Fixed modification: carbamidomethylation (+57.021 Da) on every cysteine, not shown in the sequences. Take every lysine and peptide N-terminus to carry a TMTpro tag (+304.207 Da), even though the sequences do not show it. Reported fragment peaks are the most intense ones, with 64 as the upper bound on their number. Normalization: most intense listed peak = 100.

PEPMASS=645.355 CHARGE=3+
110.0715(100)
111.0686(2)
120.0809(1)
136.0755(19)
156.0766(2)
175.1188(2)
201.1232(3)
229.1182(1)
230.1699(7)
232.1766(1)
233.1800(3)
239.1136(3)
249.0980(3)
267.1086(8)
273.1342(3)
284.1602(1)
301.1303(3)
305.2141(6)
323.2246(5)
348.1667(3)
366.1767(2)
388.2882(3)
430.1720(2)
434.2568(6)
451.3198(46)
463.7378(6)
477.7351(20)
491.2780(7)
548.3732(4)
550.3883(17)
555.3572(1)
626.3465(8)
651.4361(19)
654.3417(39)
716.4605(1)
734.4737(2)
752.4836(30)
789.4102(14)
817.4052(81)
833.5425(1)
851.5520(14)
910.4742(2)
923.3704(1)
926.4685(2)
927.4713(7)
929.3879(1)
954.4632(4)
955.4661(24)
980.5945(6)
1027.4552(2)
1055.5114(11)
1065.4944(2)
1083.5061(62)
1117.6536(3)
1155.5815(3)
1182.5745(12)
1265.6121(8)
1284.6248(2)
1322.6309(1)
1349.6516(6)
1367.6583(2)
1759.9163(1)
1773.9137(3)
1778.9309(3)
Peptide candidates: {"EGYYHEVTTVK": "99%"}
Chemical formula: C76[13C]14H138N16[15N]4O26
Intensity explained: 85%
Bond coverage: 10 of 10
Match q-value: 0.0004
From protein: Xin actin-binding repeat-containing protein 2 (XIRP2, A0A9F2R0K0)
Organism: Python bivittatus
Annotation: immonium H 110.0715 | immonium Y 136.0755 | int VT 201.1232 | int EV 229.1182 | int HE-CO 239.1136 | int HE-H2O 249.0980 | int HE 267.1086 | int YH-CO 273.1342 | int YH 301.1303 | cleaved tag 305.2141 | int HEV-H2O 348.1667 | int HEV 366.1767 | int YHE 430.1720 | b1+ 434.2568 | y1+ 451.3198 | b5++ 477.7351 | b2+ 491.2780 | y2+ 550.3883 | a3+ 626.3465 | y3+ 651.4361 | b3+ 654.3417 | y4-H2O+ 734.4737 | y4+ 752.4836 | a4+ 789.4102 | b4+ 817.4052 | y5-H2O+ 833.5425 | y5+ 851.5520 | a5+ 926.4685 | b5+ 954.4632 | y6+ 980.5945 | a6+ 1055.5114 | b6-H2O+ 1065.4944 | b6+ 1083.5061 | y7+ 1117.6536 | b7+ 1182.5745 | b8-H2O+ 1265.6121

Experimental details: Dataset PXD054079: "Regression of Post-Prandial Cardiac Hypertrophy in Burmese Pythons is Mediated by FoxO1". Sampled organism(s): Python bivittatus. Sample details: material: heart ventricle tissue; mixed: pooled feeding timepoints (TMT multiplex). The peptides come from proteins digested with trypsin. Acquisition was done on Q Exactive HF-X. Peaks come from MaxQuant's processed lists, in which most multiply charged fragments are given as 1+.